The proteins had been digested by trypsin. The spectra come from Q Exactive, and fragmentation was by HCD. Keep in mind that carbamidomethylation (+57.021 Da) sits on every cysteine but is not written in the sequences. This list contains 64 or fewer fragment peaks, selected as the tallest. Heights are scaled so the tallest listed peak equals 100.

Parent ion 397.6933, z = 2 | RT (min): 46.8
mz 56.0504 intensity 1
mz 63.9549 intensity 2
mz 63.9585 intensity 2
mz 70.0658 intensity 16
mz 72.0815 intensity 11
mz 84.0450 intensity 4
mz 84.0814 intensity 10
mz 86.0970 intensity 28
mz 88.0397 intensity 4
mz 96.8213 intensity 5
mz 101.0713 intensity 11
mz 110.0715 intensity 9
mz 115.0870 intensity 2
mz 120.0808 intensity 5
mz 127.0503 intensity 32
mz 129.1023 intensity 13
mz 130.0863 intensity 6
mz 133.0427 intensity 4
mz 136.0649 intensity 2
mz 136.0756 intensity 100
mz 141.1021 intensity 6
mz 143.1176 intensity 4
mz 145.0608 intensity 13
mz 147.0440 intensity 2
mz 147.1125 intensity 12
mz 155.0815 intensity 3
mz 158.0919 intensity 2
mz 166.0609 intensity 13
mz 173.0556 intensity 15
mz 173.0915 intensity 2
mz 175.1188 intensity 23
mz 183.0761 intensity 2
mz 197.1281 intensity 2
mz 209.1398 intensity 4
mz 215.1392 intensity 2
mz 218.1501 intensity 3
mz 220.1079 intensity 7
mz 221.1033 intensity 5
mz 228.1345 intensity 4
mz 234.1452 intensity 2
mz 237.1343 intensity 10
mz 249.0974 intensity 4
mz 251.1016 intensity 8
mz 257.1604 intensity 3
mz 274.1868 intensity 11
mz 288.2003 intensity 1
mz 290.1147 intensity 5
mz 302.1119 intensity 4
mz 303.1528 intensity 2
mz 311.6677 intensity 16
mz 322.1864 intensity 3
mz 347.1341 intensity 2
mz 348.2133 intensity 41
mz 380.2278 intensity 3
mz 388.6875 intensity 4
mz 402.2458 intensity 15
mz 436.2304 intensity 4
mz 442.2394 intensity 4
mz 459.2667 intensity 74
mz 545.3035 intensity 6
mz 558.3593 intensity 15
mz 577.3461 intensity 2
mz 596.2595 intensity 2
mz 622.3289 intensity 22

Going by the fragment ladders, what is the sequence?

Precursor m/z 397.6933, charge 2+, neutral mass 793.372 Da.

In the y series, reading runs from the C-terminus and begins at water plus a proton (19.018):
y1 175.1188: +156.1010 = R
y2 274.1868: +99.0680 = V
y3 402.2458: +128.0590 = Q
y4 459.2667: +57.0209 = G
y5 622.3289: +163.0622 = Y
MH+ exceeds the last y ion by 172.05, corresponding to a gap that may be D + G (this step gives no order)

From these steps alone: <172.05>YGQVR.

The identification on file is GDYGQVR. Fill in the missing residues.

GD weighs 172.048, for the gap of 172.05.
Whole peptide: calculated 793.372 Da, measured 793.372.

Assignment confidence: secure
Peak assignments: {"72.0815": "imm V", "84.0450": "imm Q-NH3", "88.0397": "imm D", "101.0713": "imm Q", "136.0756": "imm Y", "145.0608": "a2+", "158.0919": "y1-NH3+", "173.0556": "b2+", "175.1188": "y1+", "228.1345": "internal QV", "257.1604": "y2-NH3+", "274.1868": "y2+", "303.1528": "y5-NH3++", "311.6677": "y5++", "388.6875": "precursor-H2O++", "402.2458": "y3+", "442.2394": "y4-NH3+", "459.2667": "y4+", "622.3289": "y5+"}